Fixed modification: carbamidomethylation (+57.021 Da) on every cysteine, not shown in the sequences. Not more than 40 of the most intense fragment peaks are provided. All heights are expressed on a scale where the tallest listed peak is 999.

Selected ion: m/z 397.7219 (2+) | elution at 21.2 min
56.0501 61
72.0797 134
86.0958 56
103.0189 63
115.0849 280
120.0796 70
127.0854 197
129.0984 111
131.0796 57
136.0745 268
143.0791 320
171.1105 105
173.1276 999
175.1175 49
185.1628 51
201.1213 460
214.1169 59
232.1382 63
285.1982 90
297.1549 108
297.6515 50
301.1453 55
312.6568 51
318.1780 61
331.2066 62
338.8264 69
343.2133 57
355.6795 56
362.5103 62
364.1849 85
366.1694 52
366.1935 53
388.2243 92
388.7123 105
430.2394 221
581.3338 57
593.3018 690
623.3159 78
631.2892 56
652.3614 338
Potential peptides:
1. AAASAYLK 85%
2. something unlisted 15%
Modified residues: none
Monoisotopic mass: 793.4334 Da
Share of listed intensity explained: 27%
Cleavages seen: 3 of 7
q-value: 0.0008
Source protein: Arginine biosynthesis bifunctional protein ArgJ, chloroplastic (L484_014761, W9QLY8)
Position in protein: 333-340
Neutral mass: 793.429 Da
Ions assigned: [(581.3338, "y5"), (652.3614, "y6"), (143.0791, "b2"), (214.1169, "b3"), (301.1453, "b4"), (318.1780, "y6-17^2+"), (115.0849, "a2"), (388.7123, "precursor-18^2+"), (86.0958, "L/I immonium"), (136.0745, "Y immonium")]

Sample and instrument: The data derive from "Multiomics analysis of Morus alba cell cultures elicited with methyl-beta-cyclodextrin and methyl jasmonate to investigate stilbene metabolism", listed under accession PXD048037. Organism: Morus alba. Sample conditions: material: suspension culture cells; extract: total protein, phenol extraction, tryptic digest. The protease here was trypsin. Measured on 6550 iFunnel Q-TOF LC/MS (CID).